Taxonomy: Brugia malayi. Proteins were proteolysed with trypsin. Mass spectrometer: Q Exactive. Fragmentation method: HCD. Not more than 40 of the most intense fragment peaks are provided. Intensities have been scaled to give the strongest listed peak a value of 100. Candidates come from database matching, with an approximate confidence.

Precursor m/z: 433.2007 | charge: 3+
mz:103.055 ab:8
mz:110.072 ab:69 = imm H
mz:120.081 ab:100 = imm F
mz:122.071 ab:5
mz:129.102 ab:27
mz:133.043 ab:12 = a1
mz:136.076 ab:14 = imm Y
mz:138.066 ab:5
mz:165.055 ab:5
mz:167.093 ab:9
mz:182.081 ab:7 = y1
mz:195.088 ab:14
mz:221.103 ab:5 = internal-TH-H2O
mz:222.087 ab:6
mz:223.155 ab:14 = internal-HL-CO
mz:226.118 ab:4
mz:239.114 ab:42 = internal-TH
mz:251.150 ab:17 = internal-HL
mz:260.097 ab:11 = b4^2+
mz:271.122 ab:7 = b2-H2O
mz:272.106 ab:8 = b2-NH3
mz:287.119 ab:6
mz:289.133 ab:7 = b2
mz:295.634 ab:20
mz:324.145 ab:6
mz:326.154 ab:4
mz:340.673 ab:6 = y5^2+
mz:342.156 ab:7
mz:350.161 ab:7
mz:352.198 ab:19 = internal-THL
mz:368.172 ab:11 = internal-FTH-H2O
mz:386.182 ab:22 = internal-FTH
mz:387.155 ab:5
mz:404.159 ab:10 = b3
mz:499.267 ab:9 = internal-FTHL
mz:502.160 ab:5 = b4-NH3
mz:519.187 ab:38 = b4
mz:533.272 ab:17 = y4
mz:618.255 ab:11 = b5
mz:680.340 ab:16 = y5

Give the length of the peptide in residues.
The peptide is 10 residues long.

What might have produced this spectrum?
1. C[Carbamidomethyl]KDDVFTHLY, almost certain

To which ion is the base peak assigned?
Assignment for m/z 120.081: imm F, i.e. the immonium ion of phenylalanine.

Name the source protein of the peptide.
Calreticulin (bma-crt-1, A0A0J9XSV8), residues 178 to 187.

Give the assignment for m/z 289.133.
m/z 289.133 is labelled b2, which refers to the first 2 residues (CK), charge 1+.